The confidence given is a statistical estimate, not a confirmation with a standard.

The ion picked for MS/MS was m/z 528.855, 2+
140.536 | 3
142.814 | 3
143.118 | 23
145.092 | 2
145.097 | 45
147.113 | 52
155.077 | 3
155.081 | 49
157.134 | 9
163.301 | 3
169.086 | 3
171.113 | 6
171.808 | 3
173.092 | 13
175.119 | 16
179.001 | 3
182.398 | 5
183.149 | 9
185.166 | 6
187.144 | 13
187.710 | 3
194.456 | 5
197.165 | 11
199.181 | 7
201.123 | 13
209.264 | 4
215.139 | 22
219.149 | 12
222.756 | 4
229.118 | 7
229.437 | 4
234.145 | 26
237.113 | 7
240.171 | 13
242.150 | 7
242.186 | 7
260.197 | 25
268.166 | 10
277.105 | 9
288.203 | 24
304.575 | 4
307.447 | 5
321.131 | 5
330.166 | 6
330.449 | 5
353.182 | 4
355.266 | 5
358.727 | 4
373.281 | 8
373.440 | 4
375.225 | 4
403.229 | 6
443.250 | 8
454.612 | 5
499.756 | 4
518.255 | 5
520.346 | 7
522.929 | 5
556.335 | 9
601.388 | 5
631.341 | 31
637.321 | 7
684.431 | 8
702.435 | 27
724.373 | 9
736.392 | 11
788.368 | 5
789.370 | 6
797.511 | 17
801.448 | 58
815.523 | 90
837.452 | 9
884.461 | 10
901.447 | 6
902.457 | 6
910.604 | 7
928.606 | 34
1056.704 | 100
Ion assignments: y(1) 147.113; b(2) 242.186; y(2) 260.197; internal TEV 330.166; b(3) 355.266; y(3) 373.281; internal LTEV 443.250; precursor-NH3 2+ 520.346; y(5) 601.388; b(6) 684.431; y(6) 702.435; b(7) 797.511; y(7) 815.523; b(8) 910.604; y(8) 928.606; precursor 1056.704
Assignment: KLLTEVILK
Estimated confidence: 0.99
Next best: none close
Chemical formula: C50H93N11O13 | Monoisotopic mass: 1055.6954 Da | Explained intensity: 39% | Cleavages seen: 7 of 8 | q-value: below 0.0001 | Precursor neutral mass: 1055.695 Da | Order taken from the database: E5-V6

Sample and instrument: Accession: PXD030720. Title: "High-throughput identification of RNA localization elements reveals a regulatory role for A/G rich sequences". Sample: Mus musculus. The sample: material: RNA pull-down eluate from differentiated neuronal cell lysate; extract: desthiobiotinylated RNA affinity purification. The digestion used trypsin. The spectra were recorded on Q Exactive HF. Fragment peaks have been charge-reduced to 1+ wherever their charge could be determined.